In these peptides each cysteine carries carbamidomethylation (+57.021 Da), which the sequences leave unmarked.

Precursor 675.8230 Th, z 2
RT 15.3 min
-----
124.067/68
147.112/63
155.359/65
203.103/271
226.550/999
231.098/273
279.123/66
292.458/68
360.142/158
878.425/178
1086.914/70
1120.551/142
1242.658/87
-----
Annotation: 147.112 = y1, 203.103 = a2, 231.098 = b2, 360.142 = b3, 878.425 = y8, 1120.551 = y10
Sequence: TEELDQQSATTK (confidence 90%)
Modifications: none; Mass error: +0.3 ppm; Matched intensity: 43%; Neutral mass: 1349.631 Da

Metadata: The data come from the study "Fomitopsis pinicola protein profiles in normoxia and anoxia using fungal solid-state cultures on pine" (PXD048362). Sample from Fomitopsis pinicola. Proteolytic enzyme: trypsin. MS/MS acquired on Orbitrap Exploris 480.